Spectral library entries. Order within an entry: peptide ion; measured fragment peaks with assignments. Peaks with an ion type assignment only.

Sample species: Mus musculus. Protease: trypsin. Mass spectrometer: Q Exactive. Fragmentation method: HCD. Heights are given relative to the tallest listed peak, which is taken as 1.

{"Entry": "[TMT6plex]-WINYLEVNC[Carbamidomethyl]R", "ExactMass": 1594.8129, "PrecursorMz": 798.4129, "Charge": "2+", "data": [[230.170, 1.000, "tag ion"], [416.249, 0.334, "b1"], [175.119, 0.291, "y1"], [806.438, 0.252, "b4"], [643.376, 0.227, "b3"], [136.076, 0.214, "immonium Y"], [1180.575, 0.209, "y9"], [388.254, 0.192, "a1"], [1048.565, 0.178, "b6"], [548.260, 0.171, "y4"], [1067.492, 0.164, "y8"], [529.333, 0.120, "b2"], [919.522, 0.104, "b5"], [318.123, 0.102, "y2-NH3"], [432.166, 0.101, "y3-NH3"], [158.092, 0.083, "y1-NH3"], [790.387, 0.079, "y6"], [391.197, 0.072, "internal-INY"], [778.444, 0.061, "a4"], [112.087, 0.060, "immonium R-NH3"], [133.043, 0.059, "immonium C(cam)"], [953.449, 0.055, "y7"], [677.302, 0.053, "y5"], [335.149, 0.053, "y2"], [1050.467, 0.046, "y8-NH3"], [449.192, 0.043, "y3"], [1147.635, 0.040, "b7"], [660.272, 0.038, "y5-NH3"], [501.339, 0.037, "a2"], [159.091, 0.036, "immonium W"], [102.055, 0.034, "immonium E"], [520.239, 0.027, "internal-NYLE"], [531.234, 0.025, "y4-NH3"]]}
Posterior probability: 99%

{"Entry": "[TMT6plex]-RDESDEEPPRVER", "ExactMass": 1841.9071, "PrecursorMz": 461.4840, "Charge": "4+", "data": [[377.221, 1.000, "y6 2+"], [416.703, 0.728, "b5 2+"], [175.119, 0.519, "y1"], [102.055, 0.411, "immonium E"], [481.224, 0.384, "b6 2+"], [545.745, 0.271, "b7 2+"], [368.708, 0.257, "y6-NH3 2+"], [639.357, 0.249, "y5-NH3"], [506.262, 0.182, "y8 2+"], [251.152, 0.173, "b2 2+"], [112.087, 0.166, "immonium R-NH3"], [484.271, 0.150, "b2-NH3"], [403.229, 0.140, "y3"], [563.776, 0.109, "y9 2+"], [441.742, 0.102, "y7 2+"], [497.257, 0.098, "y8-H2O 2+"], [736.409, 0.098, "y6-NH3"], [328.695, 0.097, "y5 2+"], [158.092, 0.078, "y1-NH3"], [613.312, 0.077, "b3-NH3"], [607.292, 0.074, "y10 2+"], [536.739, 0.072, "b7-H2O 2+"], [230.170, 0.071, "tag ion"], [320.182, 0.066, "y5-NH3 2+"], [315.673, 0.060, "b3 2+"], [407.698, 0.060, "b5-H2O 2+"], [579.324, 0.059, "internal-PPRVE"], [304.161, 0.059, "y2"], [193.639, 0.057, "b1 2+"], [245.076, 0.056, "internal-DE"], [815.371, 0.054, "b5-NH3"], [217.081, 0.051, "internal-ES"], [432.737, 0.050, "y7-H2O 2+"], [542.304, 0.050, "y4-NH3"], [832.397, 0.048, "b5"]]}
Posterior probability: 99%

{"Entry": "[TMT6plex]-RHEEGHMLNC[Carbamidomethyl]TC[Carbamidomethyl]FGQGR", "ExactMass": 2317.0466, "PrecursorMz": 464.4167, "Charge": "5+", "data": [[120.081, 1.000, "immonium F"], [488.251, 0.963, "b6 2+"], [417.220, 0.534, "y4"], [110.071, 0.487, "immonium H"], [133.043, 0.484, "immonium C(cam)"], [553.771, 0.449, "b7 2+"], [230.170, 0.329, "tag ion"], [564.288, 0.290, "y5"], [445.226, 0.282, "b9 3+"], [175.119, 0.277, "y1"], [104.053, 0.232, "immonium M"], [667.335, 0.215, "b9 2+"], [610.313, 0.160, "b8 2+"], [232.140, 0.156, "y2"], [158.092, 0.129, "y1-NH3"], [325.836, 0.119, "b6 3+"], [360.199, 0.110, "y3"], [101.071, 0.108, "immonium Q"], [186.087, 0.078, "internal-GQ"], [400.194, 0.068, "y4-NH3"], [419.722, 0.067, "b5 2+"], [343.172, 0.064, "y3-NH3"], [407.212, 0.063, "b8 3+"], [215.114, 0.063, "y2-NH3"], [369.517, 0.060, "b7 3+"], [112.087, 0.057, "immonium R-NH3"], [102.055, 0.056, "immonium E"], [479.736, 0.046, "b6-NH3 2+"], [724.318, 0.041, "y6"], [391.210, 0.032, "b4 2+"]]}
Posterior probability: 99%